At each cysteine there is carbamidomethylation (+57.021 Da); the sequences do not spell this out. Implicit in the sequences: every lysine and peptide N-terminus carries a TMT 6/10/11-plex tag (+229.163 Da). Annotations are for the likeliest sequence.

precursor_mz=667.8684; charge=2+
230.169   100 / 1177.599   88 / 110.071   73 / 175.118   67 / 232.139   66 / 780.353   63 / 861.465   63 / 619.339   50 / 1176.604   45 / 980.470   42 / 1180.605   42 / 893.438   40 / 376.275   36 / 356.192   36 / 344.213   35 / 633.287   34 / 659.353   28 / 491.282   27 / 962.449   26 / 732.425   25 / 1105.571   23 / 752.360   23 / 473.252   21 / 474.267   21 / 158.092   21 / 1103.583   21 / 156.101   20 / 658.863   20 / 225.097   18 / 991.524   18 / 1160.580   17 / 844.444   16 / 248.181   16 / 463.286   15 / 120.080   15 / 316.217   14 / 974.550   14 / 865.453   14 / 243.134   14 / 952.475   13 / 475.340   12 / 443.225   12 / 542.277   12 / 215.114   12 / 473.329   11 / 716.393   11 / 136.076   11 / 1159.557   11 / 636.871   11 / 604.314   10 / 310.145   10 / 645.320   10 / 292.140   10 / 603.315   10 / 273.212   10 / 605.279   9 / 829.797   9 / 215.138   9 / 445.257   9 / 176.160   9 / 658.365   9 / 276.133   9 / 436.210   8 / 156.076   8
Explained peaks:
* 120.080 = imm F
* 158.092 = y1-NH3
* 175.118 = y1
* 215.114 = y2-NH3
* 230.169 = cleaved tag
* 232.139 = y2
* 316.217 = a1
* 344.213 = b1
* 463.286 = a2
* 474.267 = y4
* 491.282 = b2
* 603.315 = y5
* 619.339 = b3
* 658.863 = precursor-H2O 2+
* 659.353 = precursor-NH3 2+
* 716.393 = y6
* 732.425 = b4
* 844.444 = y7
* 861.465 = b5
* 974.550 = b6
* 991.524 = y8
* 1103.583 = b7
ID: NFQIELEGR
Chance of being right: 99%
Calculated mass: 1333.7193 Da
Error: +2.2 ppm
Matched intensity: 42%
Bond coverage: 8 of 8
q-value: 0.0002

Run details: The study covers Homo sapiens and Mus musculus. The sample was digested using trypsin. Frag. method: HCD.